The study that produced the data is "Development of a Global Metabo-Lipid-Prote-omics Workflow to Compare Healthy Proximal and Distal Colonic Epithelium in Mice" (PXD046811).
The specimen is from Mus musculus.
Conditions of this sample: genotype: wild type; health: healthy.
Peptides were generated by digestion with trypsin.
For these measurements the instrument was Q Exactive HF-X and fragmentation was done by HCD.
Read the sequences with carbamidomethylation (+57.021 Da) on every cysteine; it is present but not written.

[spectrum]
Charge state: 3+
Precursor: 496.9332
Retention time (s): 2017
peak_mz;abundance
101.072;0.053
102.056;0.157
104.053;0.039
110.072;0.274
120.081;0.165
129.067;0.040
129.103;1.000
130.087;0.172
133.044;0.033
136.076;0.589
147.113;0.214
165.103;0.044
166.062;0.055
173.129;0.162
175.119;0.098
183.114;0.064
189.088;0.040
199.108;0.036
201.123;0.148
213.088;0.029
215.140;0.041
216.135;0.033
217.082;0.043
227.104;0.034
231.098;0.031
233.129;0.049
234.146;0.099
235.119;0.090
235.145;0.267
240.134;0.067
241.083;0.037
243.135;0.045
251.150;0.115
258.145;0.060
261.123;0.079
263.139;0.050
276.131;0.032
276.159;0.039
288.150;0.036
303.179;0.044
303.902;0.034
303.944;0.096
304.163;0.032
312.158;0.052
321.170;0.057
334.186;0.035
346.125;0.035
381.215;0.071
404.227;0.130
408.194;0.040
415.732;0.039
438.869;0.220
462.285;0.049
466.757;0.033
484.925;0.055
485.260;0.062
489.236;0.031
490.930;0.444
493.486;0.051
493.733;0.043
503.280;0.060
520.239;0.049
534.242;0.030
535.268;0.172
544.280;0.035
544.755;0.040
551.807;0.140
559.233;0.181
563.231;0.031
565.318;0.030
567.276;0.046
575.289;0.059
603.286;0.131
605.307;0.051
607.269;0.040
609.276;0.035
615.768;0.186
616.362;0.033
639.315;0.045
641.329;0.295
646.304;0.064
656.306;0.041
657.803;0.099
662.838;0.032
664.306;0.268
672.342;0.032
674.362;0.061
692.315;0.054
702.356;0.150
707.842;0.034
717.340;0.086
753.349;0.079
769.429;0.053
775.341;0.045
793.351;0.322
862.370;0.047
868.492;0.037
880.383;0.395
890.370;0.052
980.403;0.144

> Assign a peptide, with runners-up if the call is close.
EEKPHVKPYFSK
Chance of being right: 99%

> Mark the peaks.
102.056 = a1; 110.072 = imm H; 120.081 = imm F; 129.103 = y1-H2O; 130.087 = y1-NH3; 136.076 = imm Y; 147.113 = y1; 216.135 = y2-H2O; 231.098 = a2; 234.146 = y2; 241.083 = b2-H2O; 321.170 = y5²⁺; 334.186 = internal PHV; 381.215 = y3; 408.194 = internal PYF; 415.732 = b7-H2O²⁺; 462.285 = internal KPHV; 490.930 = precursor-H2O³⁺; 503.280 = y8²⁺; 544.280 = y4; 551.807 = y9²⁺; 603.286 = b5-H2O; 641.329 = y5; 662.838 = b11-H2O²⁺; 702.356 = b6-H2O; 769.429 = y6; 868.492 = y7